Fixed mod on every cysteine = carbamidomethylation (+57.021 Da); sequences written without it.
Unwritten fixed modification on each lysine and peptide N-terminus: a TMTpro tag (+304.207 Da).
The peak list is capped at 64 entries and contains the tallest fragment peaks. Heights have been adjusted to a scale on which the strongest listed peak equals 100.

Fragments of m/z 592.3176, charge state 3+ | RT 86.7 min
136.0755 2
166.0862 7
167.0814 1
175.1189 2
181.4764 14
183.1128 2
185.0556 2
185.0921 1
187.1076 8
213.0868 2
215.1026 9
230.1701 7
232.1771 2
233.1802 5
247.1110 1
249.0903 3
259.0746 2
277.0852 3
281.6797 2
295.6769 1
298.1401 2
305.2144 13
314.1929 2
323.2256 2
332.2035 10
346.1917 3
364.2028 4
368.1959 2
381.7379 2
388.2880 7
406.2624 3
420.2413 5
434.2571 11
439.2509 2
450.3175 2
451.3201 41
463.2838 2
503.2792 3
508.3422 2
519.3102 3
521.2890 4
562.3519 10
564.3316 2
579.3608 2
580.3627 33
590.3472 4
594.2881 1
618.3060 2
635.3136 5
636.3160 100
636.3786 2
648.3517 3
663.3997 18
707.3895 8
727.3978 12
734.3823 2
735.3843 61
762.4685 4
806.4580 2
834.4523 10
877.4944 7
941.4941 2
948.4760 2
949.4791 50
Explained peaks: 451.3201 -> y1 +K; 580.3627 -> y2 +E; 727.3978 -> y3 +M(+15.99); 364.2028 -> y3 2+; 941.4941 -> y5 +DV; 434.2571 -> b1 +E; 521.2890 -> b2 +S; 636.3160 -> b3 +D; 735.3843 -> b4 +V; 834.4523 -> b5 +V; 949.4791 -> b6 +D; 562.3519 -> y2-H2O; 281.6797 -> y2-H2O 2+; 663.3997 -> y3-CH4SO; 332.2035 -> y3-CH4SO 2+; 762.4685 -> y4-CH4SO; 877.4944 -> y5-CH4SO; 503.2792 -> b2-H2O; 618.3060 -> b3-H2O; 406.2624 -> a1; 707.3895 -> a4; 806.4580 -> a5; 187.1076 -> int DV-CO; 215.1026 -> int DV; 247.1110 -> int VM(+15.99); 249.0903 -> int M(+15.99)E-CO; 259.0746 -> int M(+15.99)E-H2O; 277.0852 -> int M(+15.99)E; 305.2144 -> cleaved tag
Top candidate: ESDVVDVM(+15.99)EK (near certain)
Chemical formula: C63[13C]14H129N13[15N]4O27S | Mass error: -0.3 ppm | Explained intensity: 80% | Backbone bonds with an ion: 9 of 9 | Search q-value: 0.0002 | Protein's organism: Mus musculus | Order taken from the database: none

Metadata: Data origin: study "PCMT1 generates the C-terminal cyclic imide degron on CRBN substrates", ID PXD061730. Species listed for the study: Homo sapiens and Mus musculus. The protease here was trypsin. Instrument = Orbitrap Eclipse; fragmentation = HCD.